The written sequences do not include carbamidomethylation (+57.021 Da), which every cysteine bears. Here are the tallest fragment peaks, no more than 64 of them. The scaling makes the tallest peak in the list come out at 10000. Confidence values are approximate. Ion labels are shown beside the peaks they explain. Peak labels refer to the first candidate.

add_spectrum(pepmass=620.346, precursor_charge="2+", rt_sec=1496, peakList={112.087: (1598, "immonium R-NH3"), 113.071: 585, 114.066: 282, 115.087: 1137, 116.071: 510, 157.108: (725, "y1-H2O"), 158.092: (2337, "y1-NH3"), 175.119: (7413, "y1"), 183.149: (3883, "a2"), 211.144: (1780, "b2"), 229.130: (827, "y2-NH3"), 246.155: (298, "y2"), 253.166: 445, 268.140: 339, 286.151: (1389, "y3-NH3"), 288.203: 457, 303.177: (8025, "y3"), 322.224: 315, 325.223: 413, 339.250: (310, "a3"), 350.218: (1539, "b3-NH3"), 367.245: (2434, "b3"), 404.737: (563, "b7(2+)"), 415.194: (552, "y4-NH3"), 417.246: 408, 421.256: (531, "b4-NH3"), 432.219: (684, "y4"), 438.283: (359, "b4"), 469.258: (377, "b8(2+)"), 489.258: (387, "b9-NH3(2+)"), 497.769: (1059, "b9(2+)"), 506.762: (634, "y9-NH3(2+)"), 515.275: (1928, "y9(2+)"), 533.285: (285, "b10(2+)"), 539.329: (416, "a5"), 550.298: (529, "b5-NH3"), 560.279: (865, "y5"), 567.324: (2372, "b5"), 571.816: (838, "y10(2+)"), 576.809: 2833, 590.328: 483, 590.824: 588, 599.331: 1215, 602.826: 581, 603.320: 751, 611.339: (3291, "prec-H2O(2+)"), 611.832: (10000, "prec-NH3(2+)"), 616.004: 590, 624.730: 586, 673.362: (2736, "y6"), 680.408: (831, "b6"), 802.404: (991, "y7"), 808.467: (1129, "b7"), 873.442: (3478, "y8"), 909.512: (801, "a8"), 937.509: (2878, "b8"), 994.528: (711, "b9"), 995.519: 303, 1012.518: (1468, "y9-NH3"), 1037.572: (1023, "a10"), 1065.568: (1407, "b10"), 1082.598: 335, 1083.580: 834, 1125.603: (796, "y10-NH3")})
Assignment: PLRAELQEGAR
Reliability: confident, 99%
Competing matches: -
Molecular formula: C52H90N18O17
Calculated mass: 1238.6731 Da
Explained intensity: 85%
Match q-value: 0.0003
Protein: Apolipoprotein A-I (APOA1, P02647)
Residues: 145-155
Organism: Homo sapiens
Stretches of unproven order: none

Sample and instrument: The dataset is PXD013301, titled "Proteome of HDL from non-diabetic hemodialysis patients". This one is from Homo sapiens. Recorded for this sample: material: HDL from plasma; clinical group: hemodialysis, non-diabetic. Proteins were subjected to digestion with trypsin. Spectra were acquired on Q Exactive.